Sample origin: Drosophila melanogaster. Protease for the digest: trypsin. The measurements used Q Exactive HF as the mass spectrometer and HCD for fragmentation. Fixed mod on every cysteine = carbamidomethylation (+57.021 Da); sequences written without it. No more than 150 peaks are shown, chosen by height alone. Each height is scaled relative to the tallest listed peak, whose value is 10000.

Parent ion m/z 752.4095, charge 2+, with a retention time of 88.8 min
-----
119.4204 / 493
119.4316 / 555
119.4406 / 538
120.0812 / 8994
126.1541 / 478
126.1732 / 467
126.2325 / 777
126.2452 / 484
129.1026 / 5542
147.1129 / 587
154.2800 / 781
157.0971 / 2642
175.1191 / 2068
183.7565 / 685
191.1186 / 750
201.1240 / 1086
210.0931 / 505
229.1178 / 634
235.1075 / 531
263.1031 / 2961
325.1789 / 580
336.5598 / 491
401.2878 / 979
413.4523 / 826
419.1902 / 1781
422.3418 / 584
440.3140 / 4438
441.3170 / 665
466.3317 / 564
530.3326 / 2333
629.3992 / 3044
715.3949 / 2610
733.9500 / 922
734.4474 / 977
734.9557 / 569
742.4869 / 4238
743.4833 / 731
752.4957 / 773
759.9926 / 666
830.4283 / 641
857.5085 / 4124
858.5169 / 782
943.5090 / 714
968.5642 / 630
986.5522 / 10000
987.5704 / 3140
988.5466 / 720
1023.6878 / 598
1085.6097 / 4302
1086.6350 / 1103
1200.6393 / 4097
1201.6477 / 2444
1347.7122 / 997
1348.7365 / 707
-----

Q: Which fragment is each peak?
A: 120.0812 (immonium F), 129.1026 (a2+), 157.0971 (b2+), 175.1191 (y1+), 201.1240 (VE-CO internal), 229.1178 (VE internal), 235.1075 (FD-CO internal), 263.1031 (FD internal), 401.2878 (y3+), 419.1902 (b4+), 530.3326 (y4+), 629.3992 (y5+), 742.4869 (y6+), 743.4833 (y6+ iso1), 857.5085 (y7+), 858.5169 (y7+ iso1), 986.5522 (y8+), 1085.6097 (y9+), 1200.6393 (y10+), 1201.6477 (y10+ iso1), 1347.7122 (y11+)

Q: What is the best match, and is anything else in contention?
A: GVFDVEDLVELLR
P(correct): 0.99

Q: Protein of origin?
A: Mitochondrial assembly of ribosomal large subunit protein 1 (312, Q9U3Y9), residues 100 to 112.

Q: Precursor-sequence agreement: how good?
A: Theoretical m/z = 752.4063, thus error = +4.2 ppm.

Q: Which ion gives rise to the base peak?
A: That's y8+ at m/z 986.5522, in other words the last 8 residues (EDLVELLR), charge 1+.